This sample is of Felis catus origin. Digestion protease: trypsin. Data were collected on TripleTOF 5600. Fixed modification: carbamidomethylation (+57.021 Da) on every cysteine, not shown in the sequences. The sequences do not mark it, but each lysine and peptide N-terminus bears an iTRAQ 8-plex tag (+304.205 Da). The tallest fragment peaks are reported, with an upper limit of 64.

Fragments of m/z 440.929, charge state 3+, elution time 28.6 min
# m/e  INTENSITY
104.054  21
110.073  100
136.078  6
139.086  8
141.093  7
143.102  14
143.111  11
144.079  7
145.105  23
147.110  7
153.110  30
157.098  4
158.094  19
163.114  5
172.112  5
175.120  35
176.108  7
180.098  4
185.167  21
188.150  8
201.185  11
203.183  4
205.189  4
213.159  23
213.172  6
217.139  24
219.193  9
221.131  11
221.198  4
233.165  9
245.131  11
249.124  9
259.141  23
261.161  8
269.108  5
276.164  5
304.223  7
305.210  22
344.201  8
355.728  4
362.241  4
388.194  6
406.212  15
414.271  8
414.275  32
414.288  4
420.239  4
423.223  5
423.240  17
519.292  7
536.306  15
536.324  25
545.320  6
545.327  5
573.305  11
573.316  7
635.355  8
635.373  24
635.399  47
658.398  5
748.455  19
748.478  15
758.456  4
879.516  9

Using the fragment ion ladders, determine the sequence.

With m/z 440.929 and charge 3+, the precursor has a neutral mass of 1319.765 Da.

y series, read from the C-terminus, starting from water plus a proton (19.018):
y1 175.120: +156.102 = R
y2 276.164: +101.044 = T
y3 423.240: +147.076 = F
y4 536.324: +113.084 = L/I
y5 635.399: +99.075 = V
y6 748.478: +113.079 = L/I
y7 879.516: +131.038 = M
The gap from the last y ion to the whole peptide (MH+) is 441.26, which corresponds to H with the terminal +304.21

Record: peptide HMIVLFTR, matched; mass 1319.769 Da, calculated. The masses do not tell L from I, so that choice is not read from the ladders.

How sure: confident
Annotation: y1 at 175.120, y2 at 276.164, y3 at 423.240, y4 at 536.324, y5 at 635.399, y6 at 748.478, y7 at 879.516, b2 at 573.316, y1-NH3 at 158.094, y2-NH3 at 259.141, y3-NH3 at 406.212, y4-NH3 at 519.292, a1 at 414.275, a2 at 545.320, a3 at 658.398, internal IV-CO at 185.167, internal IV at 213.159, internal FT-CO at 221.131, internal LF-CO at 233.165, internal FT at 249.124, internal LF at 261.161, internal MIV at 344.201, immonium M at 104.054, immonium H at 110.073